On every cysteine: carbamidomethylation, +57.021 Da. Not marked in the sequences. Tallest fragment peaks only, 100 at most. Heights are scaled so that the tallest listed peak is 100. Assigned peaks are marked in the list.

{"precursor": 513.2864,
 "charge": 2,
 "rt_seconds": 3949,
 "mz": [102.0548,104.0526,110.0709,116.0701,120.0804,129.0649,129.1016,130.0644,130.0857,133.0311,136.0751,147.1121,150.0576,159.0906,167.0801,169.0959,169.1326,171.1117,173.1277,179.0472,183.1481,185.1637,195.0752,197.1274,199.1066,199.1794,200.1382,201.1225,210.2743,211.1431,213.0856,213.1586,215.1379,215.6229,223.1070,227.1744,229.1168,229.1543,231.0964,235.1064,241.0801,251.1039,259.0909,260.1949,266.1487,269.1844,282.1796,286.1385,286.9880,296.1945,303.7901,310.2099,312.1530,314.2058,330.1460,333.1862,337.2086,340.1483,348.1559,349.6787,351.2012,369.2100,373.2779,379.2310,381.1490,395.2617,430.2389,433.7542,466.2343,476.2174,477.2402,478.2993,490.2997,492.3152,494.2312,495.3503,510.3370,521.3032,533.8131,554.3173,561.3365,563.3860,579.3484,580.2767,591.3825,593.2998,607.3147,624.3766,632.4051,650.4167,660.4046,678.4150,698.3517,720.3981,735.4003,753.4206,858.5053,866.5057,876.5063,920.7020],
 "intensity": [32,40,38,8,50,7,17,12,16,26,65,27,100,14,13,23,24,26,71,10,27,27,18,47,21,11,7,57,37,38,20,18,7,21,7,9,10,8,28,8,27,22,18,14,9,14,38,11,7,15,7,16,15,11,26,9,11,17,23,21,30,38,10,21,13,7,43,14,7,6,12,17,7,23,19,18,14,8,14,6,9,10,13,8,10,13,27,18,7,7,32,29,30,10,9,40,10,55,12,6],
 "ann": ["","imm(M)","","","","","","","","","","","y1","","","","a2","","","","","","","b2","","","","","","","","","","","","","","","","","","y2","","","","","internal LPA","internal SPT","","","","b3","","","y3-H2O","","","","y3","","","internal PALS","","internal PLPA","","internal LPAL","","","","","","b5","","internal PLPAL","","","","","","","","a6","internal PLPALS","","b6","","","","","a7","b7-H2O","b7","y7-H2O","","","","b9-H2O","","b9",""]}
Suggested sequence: VPLPALSPTM
Match confidence: confident, 99%
Next best: none in contention
Formula: C47H80N10O13S
Mass error: -4.3 ppm
Intensity explained: 29%
Bonds covered: 7 of 9
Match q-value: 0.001
Protein: Acetyltransferase component of pyruvate dehydrogenase complex (LOC116297632, A0A6P8I1U6)
Residues the ladder does not order: V1-P2, P4-A5

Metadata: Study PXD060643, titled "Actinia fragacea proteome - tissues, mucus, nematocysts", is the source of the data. The sample was taken from Actinia fragacea. Recorded for this sample: extract: SDT buffer protein extract, trypsin digest. Digested with trypsin. For these measurements the instrument was Q Exactive HF and fragmentation was done by HCD.